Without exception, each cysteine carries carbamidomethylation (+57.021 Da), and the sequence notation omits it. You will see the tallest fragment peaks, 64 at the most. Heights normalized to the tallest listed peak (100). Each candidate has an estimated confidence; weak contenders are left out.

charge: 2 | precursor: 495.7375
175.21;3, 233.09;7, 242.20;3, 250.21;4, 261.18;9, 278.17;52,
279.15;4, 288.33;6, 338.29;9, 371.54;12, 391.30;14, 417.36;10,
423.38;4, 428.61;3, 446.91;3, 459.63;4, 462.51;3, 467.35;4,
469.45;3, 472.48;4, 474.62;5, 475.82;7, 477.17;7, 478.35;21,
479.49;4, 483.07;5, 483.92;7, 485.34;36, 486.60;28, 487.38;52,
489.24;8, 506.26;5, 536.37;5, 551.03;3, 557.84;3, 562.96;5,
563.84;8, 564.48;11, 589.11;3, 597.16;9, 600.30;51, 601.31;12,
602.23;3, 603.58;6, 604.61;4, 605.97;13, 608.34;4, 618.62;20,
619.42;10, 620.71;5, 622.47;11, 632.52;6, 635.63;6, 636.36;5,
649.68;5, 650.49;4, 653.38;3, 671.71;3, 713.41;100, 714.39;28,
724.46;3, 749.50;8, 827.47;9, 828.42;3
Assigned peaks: 175.21 -> y1 +R, 338.29 -> y2 +Y, 485.34 -> y3 +F, 600.30 -> y4 +D, 713.41 -> y5 +L, 827.47 -> y6 +N, 278.17 -> b2 +YN, 391.30 -> b3 +L, 506.26 -> b4 +D, 653.38 -> b5 +F, 467.35 -> y3-H2O, 261.18 -> b2-NH3, 489.24 -> b4-NH3, 636.36 -> b5-NH3, 250.21 -> a2, 486.60 -> p-H2O²⁺, 601.31 -> y4 isotope, 714.39 -> y5 isotope, 828.42 -> y6 isotope
Match: YNLDFYR
ID confidence: very high
Mods: none
Molecular formula: C47H63N11O13
Calculated monoisotopic mass: 989.4607 Da
Mass error: -0.2 ppm
Intensity explained: 53%
Bonds covered: 6 of 6
Precursor neutral mass: 989.460 Da
Stretches of unproven order: none

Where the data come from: The sample derives from Magallana gigas. Experimental condition: material: gill mitochondria; extract: phosphoprotein-enriched mitochondrial proteins. Peptides were generated by digestion with trypsin. Fragment tolerance: 0.5 m/z.